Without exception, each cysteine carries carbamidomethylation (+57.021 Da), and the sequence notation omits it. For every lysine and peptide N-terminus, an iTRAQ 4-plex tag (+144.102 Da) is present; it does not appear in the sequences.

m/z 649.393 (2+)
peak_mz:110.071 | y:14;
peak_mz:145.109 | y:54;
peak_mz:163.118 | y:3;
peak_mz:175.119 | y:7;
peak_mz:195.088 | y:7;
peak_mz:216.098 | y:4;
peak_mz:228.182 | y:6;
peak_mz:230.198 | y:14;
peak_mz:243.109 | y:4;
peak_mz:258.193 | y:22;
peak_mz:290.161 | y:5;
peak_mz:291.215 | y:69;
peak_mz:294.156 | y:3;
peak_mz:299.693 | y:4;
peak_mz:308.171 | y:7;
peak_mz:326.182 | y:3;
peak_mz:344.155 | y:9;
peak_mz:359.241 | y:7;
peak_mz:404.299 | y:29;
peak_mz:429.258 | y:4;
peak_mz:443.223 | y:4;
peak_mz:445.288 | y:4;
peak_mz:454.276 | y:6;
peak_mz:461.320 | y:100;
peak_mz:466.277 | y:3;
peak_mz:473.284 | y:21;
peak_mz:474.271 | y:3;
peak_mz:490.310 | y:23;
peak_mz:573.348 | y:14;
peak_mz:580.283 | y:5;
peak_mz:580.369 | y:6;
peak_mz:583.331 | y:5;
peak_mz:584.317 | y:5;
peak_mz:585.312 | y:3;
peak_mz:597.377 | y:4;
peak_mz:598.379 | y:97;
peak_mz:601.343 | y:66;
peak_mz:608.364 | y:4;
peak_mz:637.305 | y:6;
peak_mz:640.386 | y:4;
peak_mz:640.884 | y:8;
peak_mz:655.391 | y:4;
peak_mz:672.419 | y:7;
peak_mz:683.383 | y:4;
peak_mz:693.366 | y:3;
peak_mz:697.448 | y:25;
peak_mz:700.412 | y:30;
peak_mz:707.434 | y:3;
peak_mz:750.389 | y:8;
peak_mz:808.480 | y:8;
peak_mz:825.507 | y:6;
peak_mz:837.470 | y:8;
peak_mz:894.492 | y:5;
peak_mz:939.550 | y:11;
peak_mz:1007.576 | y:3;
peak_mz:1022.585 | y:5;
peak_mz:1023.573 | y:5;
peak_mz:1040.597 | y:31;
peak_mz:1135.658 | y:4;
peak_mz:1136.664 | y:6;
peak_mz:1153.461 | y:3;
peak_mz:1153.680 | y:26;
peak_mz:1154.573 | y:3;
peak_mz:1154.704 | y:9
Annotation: 291.215 [y1 +K], 404.299 [y2 +L], 461.320 [y3 +G], 598.379 [y4 +H], 299.693 [y4++], 697.448 [y5 +V], 825.507 [y6 +Q], 939.550 [y7 +N], 1040.597 [y8 +T], 258.193 [b1 +I], 359.241 [b2 +T], 473.284 [b3 +N], 601.343 [b4 +Q], 700.412 [b5 +V], 837.470 [b6 +H], 894.492 [b7 +G], 1007.576 [b8 +L], 580.369 [y4-H2O], 808.480 [y6-NH3], 1022.585 [y8-H2O], 1023.573 [y8-NH3], 583.331 [b4-H2O], 584.317 [b4-NH3], 683.383 [b5-NH3], 230.198 [a1], 445.288 [a3], 573.348 [a4], 672.419 [a5], 640.386 [p-H2O++], 640.884 [p-NH3++], 195.088 [internal-HG], 216.098 [internal-TN], 243.109 [internal-NQ], 294.156 [internal-VHG], 308.171 [internal-HGL], 344.155 [internal-TNQ], 443.223 [internal-TNQV], 110.071 [immonium H], 145.109 [tag ion]
Call: ITNQVHGLK (0.99)
Modified residues: only the fixed ones
Chemical formula: C52[13C]6H100N16[15N]2O15
Theoretical neutral mass: 1296.7758 Da
Source protein: 26S proteasome non-ATPase regulatory subunit 7 (Psmd7, P26516)
Organism: Mus musculus
Observed mass: 1296.771 Da
Residues whose order the peaks leave open: none

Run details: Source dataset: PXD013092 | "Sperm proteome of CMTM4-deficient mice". Species of origin: Mus musculus. Sample conditions: material: sperm; itraq mix: Cmtm4 knockout and wild type. Protease for the digest: trypsin. Measurements were performed with Q Exactive as the instrument.